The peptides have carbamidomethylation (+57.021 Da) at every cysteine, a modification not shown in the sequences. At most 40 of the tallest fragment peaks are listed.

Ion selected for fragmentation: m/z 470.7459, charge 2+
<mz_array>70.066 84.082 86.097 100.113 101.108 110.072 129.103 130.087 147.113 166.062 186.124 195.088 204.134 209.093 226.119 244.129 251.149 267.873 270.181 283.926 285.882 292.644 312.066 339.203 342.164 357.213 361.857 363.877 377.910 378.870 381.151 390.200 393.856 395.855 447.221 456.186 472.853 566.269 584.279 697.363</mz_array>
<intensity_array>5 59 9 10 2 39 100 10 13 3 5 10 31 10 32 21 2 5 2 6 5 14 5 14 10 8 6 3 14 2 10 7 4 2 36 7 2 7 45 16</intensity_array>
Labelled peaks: 147.113: y1, 204.134: y2, 390.200: y4, 447.221: y5, 584.279: y6, 292.644: y6^2, 697.363: y7, 244.129: b2, 357.213: b3, 129.103: y1-H2O, 130.087: y1-NH3, 186.124: y2-H2O, 566.269: y6-H2O, 226.119: b2-H2O, 339.203: b3-H2O, 195.088: int HG, 251.149: int IH, 381.151: int HGGE, 84.082: immonium K-NH3, 86.097: immonium L/I, 101.108: immonium K, 110.072: immonium H
Top hit: DKIHGGEGK
Certainty: very strong
Modifications: none
Formula: C39H65N13O14
Mass error: -0.2 ppm
Explained intensity: 83%
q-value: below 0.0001
Source protein: Dehydrin HIRD11 (HIRD11, Q9SLJ2)
Location: 51-59

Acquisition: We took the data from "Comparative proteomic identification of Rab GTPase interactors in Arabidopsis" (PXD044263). The sample was obtained from Arabidopsis thaliana. The sample: strain: Col-0; material: roots; treatment: naphthyl acetic acid; dose: 5 µM; time: 3 days after treatment (17 days growth); medium: 0.3x Murashige and Skoog, 1% sucrose, liquid; extract: anti-GFP co-immunoprecipitation of crosslinked microsomes. The digest was prepared with trypsin. Mass spectrometer: Q Exactive.